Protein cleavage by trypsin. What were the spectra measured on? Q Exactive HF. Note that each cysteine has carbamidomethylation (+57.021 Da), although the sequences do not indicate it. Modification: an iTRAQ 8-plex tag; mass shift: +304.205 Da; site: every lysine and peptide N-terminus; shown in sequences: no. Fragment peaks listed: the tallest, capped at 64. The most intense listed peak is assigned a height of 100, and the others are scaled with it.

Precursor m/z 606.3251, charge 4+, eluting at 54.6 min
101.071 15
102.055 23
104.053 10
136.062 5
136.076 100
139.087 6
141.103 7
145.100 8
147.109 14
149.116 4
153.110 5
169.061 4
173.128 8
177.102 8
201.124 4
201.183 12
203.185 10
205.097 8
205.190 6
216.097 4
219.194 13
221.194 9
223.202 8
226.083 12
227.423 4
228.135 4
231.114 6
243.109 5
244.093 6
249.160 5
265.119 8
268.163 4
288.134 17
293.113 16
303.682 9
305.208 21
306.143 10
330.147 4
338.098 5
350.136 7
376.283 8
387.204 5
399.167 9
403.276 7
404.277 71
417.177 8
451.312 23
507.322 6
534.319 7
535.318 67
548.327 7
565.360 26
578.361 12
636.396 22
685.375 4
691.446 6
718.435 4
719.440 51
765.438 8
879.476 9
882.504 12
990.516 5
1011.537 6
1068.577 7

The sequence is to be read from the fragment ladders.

Precursor (4+) at m/z 606.3251: neutral mass 2421.271 Da.

We read the y series from the C-terminus, starting from water plus a proton (19.018):
y1 451.312: +432.294 = K(+304.21)
y2 565.360: +114.048 = N
y3 636.396: +71.036 = A
y4 765.438: +129.042 = E
y5 879.476: +114.038 = N
Intact peptide (MH+) less the final y ion: 1542.80 = a gap (residues unknown)

b ladder (N-terminus first), start = proton (1.007):
b1 404.277: +403.270 = V with the terminal +304.21
b2 535.318: +131.041 = M
b4 719.440: +184.122 = a gap, perhaps A + L/I
b5 882.504: +163.064 = Y
b6 1011.537: +129.033 = E
b7 1068.577: +57.040 = G

Joining the ladders at b 1068.577 and y 879.476: 475.23 = a gap (residues unknown)

So far the sequence reads VM{184.122}YEG{475.23}NEANK, with masses in place of the unread parts.

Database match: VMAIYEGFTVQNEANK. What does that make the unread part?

184.122 = AI (calculated 184.121)
475.23 = FTVQ (calculated 475.243)
Calculated mass 2421.282 Da; observed 2421.271 Da.

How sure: 99%
Identified fragments: 101.071: Imm-Q; 102.055: Imm-E; 104.053: Imm-M; 136.076: Imm-Y; 173.128: internal-TV-CO; 177.102: internal-GF-CO; 201.124: internal-TV; 205.097: internal-GF; 216.097: internal-NE-CO; 226.083: internal-NE-H2O; 228.135: internal-VQ; 243.109: internal-QN; 244.093: internal-NE; 265.119: internal-YE-CO; 288.134: internal-GFT-H2O; 293.113: internal-YE; 306.143: internal-GFT; 350.136: internal-YEG; 376.283: a1; 404.277: b1; 451.312: y1; 507.322: a2; 535.318: b2; 548.327: y2-NH3; 565.360: y2; 578.361: a3; 636.396: y3; 691.446: a4; 719.440: b4; 765.438: y4; 879.476: y5; 882.504: b5; 990.516: y6-NH3; 1011.537: b6; 1068.577: b7